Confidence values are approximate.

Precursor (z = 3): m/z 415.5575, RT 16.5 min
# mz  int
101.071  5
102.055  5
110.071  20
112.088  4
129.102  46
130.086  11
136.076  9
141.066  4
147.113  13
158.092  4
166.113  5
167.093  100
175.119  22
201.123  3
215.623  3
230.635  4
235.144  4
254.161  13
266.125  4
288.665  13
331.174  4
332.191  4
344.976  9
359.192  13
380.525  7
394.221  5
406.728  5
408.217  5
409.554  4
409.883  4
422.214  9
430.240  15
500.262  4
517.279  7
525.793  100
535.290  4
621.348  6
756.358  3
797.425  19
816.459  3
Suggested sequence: H(+57.02)PRPAAQPSAR
Confidence in the match: moderate, 75%
Alternatives: (+57.02)-HPRPAAQPSAR [very low, 15%]
Same sequence; the site is what is uncertain.
Protein: Mitochondrial carrier homolog 1 (Mtch1, Q791T5)
Measured neutral mass: 1243.651 Da
Peak assignments (top candidate): 101.071 [immonium Q], 110.071 [immonium H], 112.088 [immonium R-NH3], 158.092 [y1-NH3+], 167.093 [a1+], 175.119 [y1+], 215.623 [y4++], 254.161 [int PR], 408.217 [b7++], 409.554 [parent-H2O+++], 409.883 [parent-NH3+++], 430.240 [y4+], 500.262 [b9++], 517.279 [y10-NH3++], 525.793 [y10++], 621.348 [int PRPAAQ], 797.425 [y8+]

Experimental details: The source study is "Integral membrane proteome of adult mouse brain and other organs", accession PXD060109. The sample is from Mus musculus. Label-free quantitative proteomics of integral membrane fractions from brain and other organs of adult wild-type mice, used to compare the abundance of calcium transport systems (PMCA, NCX, SERCA) across tissues. There is one run per tissue. Sample details: genotype: wild type; material: lung; extract: integral membrane fraction (carbonate-extracted); time: adult. Protease: trypsin.